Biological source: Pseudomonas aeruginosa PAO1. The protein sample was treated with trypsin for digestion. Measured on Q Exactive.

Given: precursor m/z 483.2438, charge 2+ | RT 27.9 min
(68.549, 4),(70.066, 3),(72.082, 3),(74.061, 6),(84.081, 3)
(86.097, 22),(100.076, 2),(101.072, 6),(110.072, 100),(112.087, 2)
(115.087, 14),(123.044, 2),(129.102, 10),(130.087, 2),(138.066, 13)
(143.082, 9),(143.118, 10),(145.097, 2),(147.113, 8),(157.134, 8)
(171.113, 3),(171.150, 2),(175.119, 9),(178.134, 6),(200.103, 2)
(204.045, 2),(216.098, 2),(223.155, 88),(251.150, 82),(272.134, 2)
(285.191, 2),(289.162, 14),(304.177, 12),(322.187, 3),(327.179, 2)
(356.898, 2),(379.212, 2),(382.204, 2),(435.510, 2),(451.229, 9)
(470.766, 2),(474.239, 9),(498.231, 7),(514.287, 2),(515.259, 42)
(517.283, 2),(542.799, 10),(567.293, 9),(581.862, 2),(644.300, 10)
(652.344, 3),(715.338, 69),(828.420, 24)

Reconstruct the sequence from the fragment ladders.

Precursor at m/z 483.2438 and 2+, hence neutral mass 964.473 Da.

y ladder (C-terminus first), start = water + proton (19.018):
y1 175.119: +156.101 = R
y 289.162: +114.043 = tentatively N, or G + G
y 515.259: +226.097 = tentatively E + P, order unknown
y 644.300: +129.041 = E
y 715.338: +71.038 = A
y 828.420: +113.082 = L/I
Mass difference, last y ion to MH+: 137.06 = H

b ladder as read from the N-terminus, with a proton (1.007) as the base:
b2 251.150: +250.143 = tentatively H + L/I, order unknown
b3 322.187: +71.037 = A
b4 451.229: +129.042 = E

That gives HLAE(226.097 Da)(114.043 Da)R; these steps do not settle the rest. L = Leu or Ile.

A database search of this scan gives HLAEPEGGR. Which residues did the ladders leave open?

- PE: calculated 226.095, observed 226.097
- GG: calculated 114.043, observed 114.043
Its calculated mass is 964.473 Da, and the precursor gives 964.473.

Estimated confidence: 99%
Peak annotations: 110.07: Imm-H, 223.16: a2, 251.15: b2, 715.34: y7, 515.26: y5, 828.42: y8, 86.10: Imm-L/I, 289.16: y3, 304.18: b3-H2O, 644.30: y6, 175.12: y1, 451.23: b4, 474.24: precursor-H2O++, 498.23: y5-NH3, 322.19: b3, 70.07: Imm-P, 112.09: Imm-R-NH3, 272.13: y3-NH3